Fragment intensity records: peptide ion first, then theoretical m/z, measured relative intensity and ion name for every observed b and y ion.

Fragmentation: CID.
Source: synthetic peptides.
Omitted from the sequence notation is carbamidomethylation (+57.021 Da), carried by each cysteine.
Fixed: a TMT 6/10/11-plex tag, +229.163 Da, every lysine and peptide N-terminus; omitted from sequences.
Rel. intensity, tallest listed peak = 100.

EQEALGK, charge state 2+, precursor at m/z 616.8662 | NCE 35
359.2128 | 66 b1; 373.7341 | 2 y5++
376.2757 | 46 y1; 433.2972 | 100 y2
487.2714 | 62 b2; 546.3813 | 47 y3
687.3511 | 51 b4; 746.4610 | 34 y5
800.4351 | 58 b5; 857.4566 | 36 b6
874.5195 | 44 y6

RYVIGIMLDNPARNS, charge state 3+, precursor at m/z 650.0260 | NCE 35
193.6393 | 1 b1++; 272.6455 | 2 y5++
275.1710 | 2 b2++; 324.7052 | 4 b3++
329.6670 | 1 y6++; 376.1939 | 7 y3
381.2472 | 11 b4++; 386.2713 | 4 b1
387.1805 | 3 y7++; 409.7579 | 37 b5++
443.7225 | 2 y8++; 447.2310 | 6 y4
466.3000 | 80 b6++; 509.2427 | 7 y9++
531.8202 | 88 b7++; 544.2838 | 67 y5
549.3347 | 8 b2; 565.7848 | 14 y10++
588.3622 | 90 b8++; 594.2955 | 20 y11++
658.3267 | 82 y6; 700.3718 | 1 y13++
702.8972 | 100 b10++; 751.4236 | 8 b11++
761.4871 | 12 b4; 773.3536 | 63 y7
781.9034 | 2 y14++; 786.9421 | 9 b12++
818.5086 | 20 b5; 864.9927 | 8 b13++
886.4377 | 40 y8; 922.0142 | 2 b14++
931.5927 | 39 b6; 1017.4782 | 21 y9
1062.6332 | 20 b7; 1130.5623 | 1 y10
1175.7172 | 2 b8; 1187.5837 | 4 y11
1290.7441 | 3 b9; 1300.6678 | 1 y12
1404.7871 | 1 b10

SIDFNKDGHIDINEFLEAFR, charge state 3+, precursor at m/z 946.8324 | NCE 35
317.2022 | 5 b1; 393.2245 | 8 y3
430.2863 | 5 b2; 456.2347 | 3 y7++
522.2671 | 4 y4; 545.3132 | 49 b3
569.7982 | 1 y9++; 582.3448 | 9 b6++
627.3117 | 2 y10++; 635.3511 | 6 y5
639.8583 | 72 b7++; 668.3691 | 11 b8++
683.8537 | 3 y11++; 692.3817 | 6 b4
736.8986 | 46 b9++; 752.3832 | 5 y12++
780.8939 | 6 y13++; 782.4196 | 20 y6
793.4406 | 20 b10++; 806.4246 | 8 b5
838.4073 | 2 y14++; 850.9540 | 100 b11++
907.4961 | 18 b12++; 911.4622 | 12 y7
964.5175 | 3 b13++; 1017.0363 | 6 y15++
1025.5051 | 17 y8; 1029.0388 | 17 b14++
1074.0577 | 7 y16++; 1102.5730 | 9 b15++
1138.5891 | 71 y9; 1147.5920 | 70 y17++
1159.1151 | 8 b16++; 1163.6825 | 4 b6
1205.1055 | 6 y18++; 1223.6364 | 9 b17++
1253.6161 | 32 y10; 1259.1549 | 5 b18++
1261.6475 | 10 y19++; 1278.7095 | 12 b7
1332.6891 | 27 b19++; 1335.7308 | 2 b8
1366.7002 | 17 y11; 1472.7898 | 1 b9
1503.7590 | 3 y12; 1560.7805 | 34 y13
1675.8075 | 2 y14

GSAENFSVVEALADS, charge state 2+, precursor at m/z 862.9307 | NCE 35
405.1980 | 3 y4; 476.2351 | 3 y5
574.3034 | 3 b4; 605.2777 | 6 y6
688.3463 | 5 b5; 704.3461 | 16 y7
803.4146 | 8 y8; 835.4147 | 100 b6
890.4465 | 3 y9; 922.4468 | 6 b7
1021.5152 | 44 b8; 1120.5836 | 22 b9
1249.6262 | 12 b10; 1320.6633 | 14 b11
1433.7474 | 8 b12

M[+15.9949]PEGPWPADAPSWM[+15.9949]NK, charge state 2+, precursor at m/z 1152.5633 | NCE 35
377.2056 | 6 b1; 603.3010 | 11 b3
851.4164 | 17 y13++; 943.4545 | 33 b6
1007.5182 | 28 y6; 1078.5553 | 100 y7
1111.5444 | 33 b8; 1193.5823 | 6 y8
1226.5713 | 67 b9; 1297.6084 | 33 b10
1361.6721 | 28 y10; 1644.8042 | 6 y12
1701.8257 | 11 y13; 1927.9210 | 11 y15
1928.8508 | 11 b15